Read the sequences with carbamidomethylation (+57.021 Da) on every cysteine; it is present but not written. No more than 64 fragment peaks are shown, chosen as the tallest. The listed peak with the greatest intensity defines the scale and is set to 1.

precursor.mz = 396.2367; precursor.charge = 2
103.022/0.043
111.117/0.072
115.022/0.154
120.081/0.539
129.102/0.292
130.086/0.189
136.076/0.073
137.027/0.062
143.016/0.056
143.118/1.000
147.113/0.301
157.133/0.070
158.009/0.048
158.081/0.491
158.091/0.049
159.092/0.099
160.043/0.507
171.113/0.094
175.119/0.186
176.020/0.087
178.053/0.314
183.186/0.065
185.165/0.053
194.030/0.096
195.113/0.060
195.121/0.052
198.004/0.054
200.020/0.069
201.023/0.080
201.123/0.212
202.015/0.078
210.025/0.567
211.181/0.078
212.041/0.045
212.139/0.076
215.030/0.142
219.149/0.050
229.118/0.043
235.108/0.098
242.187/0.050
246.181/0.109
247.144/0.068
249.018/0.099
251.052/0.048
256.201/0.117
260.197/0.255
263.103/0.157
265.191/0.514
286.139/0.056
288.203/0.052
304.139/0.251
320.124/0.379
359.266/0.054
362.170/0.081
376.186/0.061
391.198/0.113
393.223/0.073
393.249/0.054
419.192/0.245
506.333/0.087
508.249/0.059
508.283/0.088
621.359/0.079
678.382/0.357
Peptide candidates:
1. LGDFVIK | 99%
PTMs: none | Mass error: -0.1 ppm | Share of listed intensity explained: 40% | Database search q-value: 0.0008 | Stretches of unproven order: none
Fragment matches: 120.08: immonium F; 129.10: y1-H2O; 130.09: y1-NH3; 143.12: a2; 147.11: y1; 171.11: b2; 242.19: y2-H2O; 260.20: y2; 286.14: b3; 320.12: int. GDF; 359.27: y3; 362.17: int. DFV; 419.19: int. GDFV; 506.33: y4; 621.36: y5; 678.38: y6

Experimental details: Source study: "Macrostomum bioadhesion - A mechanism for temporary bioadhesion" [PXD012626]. Species: Macrostomum lignano. Recorded for this sample: strain: DV1; material: adhesive footprints. Proteins were proteolysed with trypsin. Acquisition details: instrument Q Exactive, fragmentation HCD.